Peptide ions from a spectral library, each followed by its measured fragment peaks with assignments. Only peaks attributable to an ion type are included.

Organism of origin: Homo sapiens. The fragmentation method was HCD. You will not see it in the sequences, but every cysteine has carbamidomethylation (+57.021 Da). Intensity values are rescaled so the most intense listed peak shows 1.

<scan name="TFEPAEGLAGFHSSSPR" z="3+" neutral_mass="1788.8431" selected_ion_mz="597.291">
<mz_values>110.072 120.081 141.103 169.098 175.120 201.087 221.129 249.124 258.110 272.173 277.120 298.141 335.668 355.162 359.204 378.167 437.714 446.237 468.247 471.571 473.233 529.778 533.271 539.284 558.285 613.801 622.808 658.326 670.329 697.847 706.852 762.368 771.371 771.877 817.402 874.420 945.457 1058.540 1115.567 1244.610 1315.649</mz_values>
<intensity_values>0.040 0.102 0.075 0.099 0.022 0.053 1.000 0.395 0.082 0.045 0.040 0.086 0.032 0.068 0.033 0.061 0.051 0.070 0.049 0.150 0.142 0.051 0.216 0.028 0.198 0.077 0.108 0.184 0.178 0.048 0.421 0.140 0.032 0.035 0.071 0.297 0.329 0.051 0.119 0.067 0.046</intensity_values>
<ion>"H immonium" "F immonium" "int. PA-CO" "int. PA" "y_1" "int. AE" "a_2" "b_2" "int. AEG" "y_2" "int. FE" "int. EPA" "y_6^2" "int. PAEG" "y_3" "b_3" "y_8^2" "y_4" "int. PAEGL" "y_14^3" "y_9^2" "y_10^2" "y_5" "int. PAEGLA" "y_11^2" "y_12-H2O^2" "y_12^2" "y_13^2" "y_6" "y_14-H2O^2" "y_14^2" "y_15-H2O^2" "y_15^2" "y_15^2 isotope" "y_7" "y_8" "y_9" "y_10" "y_11" "y_12" "y_13"</ion>
</scan>
Probability correct: 99%

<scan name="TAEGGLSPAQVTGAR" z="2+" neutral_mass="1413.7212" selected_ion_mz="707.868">
<mz_values>145.097 169.098 173.092 175.119 201.088 201.124 244.092 284.126 297.156 303.179 311.172 329.183 384.189 398.167 400.225 404.225 503.293 511.255 631.353 799.442 886.474 999.558 1056.580 1113.602 1242.642</mz_values>
<intensity_values>0.335 0.046 0.259 0.133 0.058 0.060 0.080 0.041 0.076 0.052 0.094 0.050 0.063 0.077 0.092 0.121 0.096 0.061 0.082 1.000 0.716 0.152 0.102 0.327 0.148</intensity_values>
<ion>"a_2" "int. PA" "b_2" "y_1" "int. AE" "int. LS" "int. EGG" "b_3-H2O" "int. PAQ" "y_3" "int. QVT-H2O" "int. QVT" "int. SPAQ" "b_5-H2O" "y_8^2" "y_4" "y_5" "b_6-H2O" "y_6" "y_8" "y_9" "y_10" "y_11" "y_12" "y_13"</ion>
</scan>
Probability correct: 99%

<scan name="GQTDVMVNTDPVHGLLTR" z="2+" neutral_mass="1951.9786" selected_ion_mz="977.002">
<mz_values>169.061 175.120 186.088 217.083 230.115 276.168 287.137 316.151 327.132 345.141 384.153 385.141 389.253 402.163 447.194 473.237 483.221 484.210 501.233 502.336 559.359 611.836 614.262 632.275 661.369 696.416 713.328 714.320 726.885 731.343 776.422 828.355 845.378 884.458 892.540 967.998 968.492 1007.568 1108.617 1205.629 1222.659 1304.712 1321.727 1394.637 1435.752 1452.766</mz_values>
<intensity_values>0.076 0.073 0.191 0.059 0.051 0.050 0.056 0.140 0.036 0.040 0.108 0.037 0.108 0.136 0.065 0.067 0.116 0.060 0.188 0.039 0.274 0.036 0.088 0.128 0.037 0.214 0.055 0.040 0.068 0.078 0.085 0.044 0.031 0.058 1.000 0.059 0.129 0.143 0.187 0.076 0.520 0.036 0.297 0.048 0.032 0.279</intensity_values>
<ion>"b_2-NH3" "y_1" "b_2" "int. TD" "int. QT" "y_2" "b_3" "int. TDV" "int. QTD-H2O" "int. QTD" "b_4-H2O" "b_4-NH3" "y_3" "b_4" "int. TDVM" "a_5" "b_5-H2O" "b_5-NH3" "b_5" "y_4" "y_5" "y_11^2" "b_6-H2O" "b_6" "y_12^2" "y_6" "b_7-H2O" "b_7-NH3" "y_13^2" "b_7" "y_14^2" "b_8-NH3" "b_8" "y_16^2" "y_8" "prec-H2O^2" "prec-NH3^2" "y_9" "y_10" "y_11-NH3" "y_11" "y_12-NH3" "y_12" "b_13" "y_13-NH3" "y_13"</ion>
</scan>
Probability correct: 99%

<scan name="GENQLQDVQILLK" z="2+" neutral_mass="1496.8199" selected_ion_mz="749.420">
<mz_values>147.114 187.072 243.110 373.283 486.373 614.429 828.520 956.576 1069.665</mz_values>
<intensity_values>0.091 0.152 0.455 0.408 0.125 0.190 0.675 1.000 0.544</intensity_values>
<ion>"y_1" "b_2" "int. NQ" "y_3" "y_4" "y_5" "y_7" "y_8" "y_9"</ion>
</scan>
Probability correct: 99%

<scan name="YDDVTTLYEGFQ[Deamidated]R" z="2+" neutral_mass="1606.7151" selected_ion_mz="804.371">
<mz_values>120.081 136.076 175.120 215.139 231.062 251.104 279.099 287.138 298.140 304.165 316.151 394.126 431.180 508.254 637.298 800.362 913.446 1014.493 1115.541 1329.631 1444.668</mz_values>
<intensity_values>0.184 1.000 0.328 0.075 0.079 0.151 0.387 0.052 0.059 0.045 0.056 0.932 0.062 0.355 0.153 0.593 0.386 0.534 0.941 0.129 0.057</intensity_values>
<ion>"F immonium" "Y immonium" "y_1" "int. TL" "int. DD" "a_2" "b_2" "y_2-NH3" "int. DVT-H2O" "y_2" "int. DVT" "b_3" "int. DDVT" "y_4" "y_5" "y_6" "y_7" "y_8" "y_9" "y_11" "y_12"</ion>
</scan>
Probability correct: 99%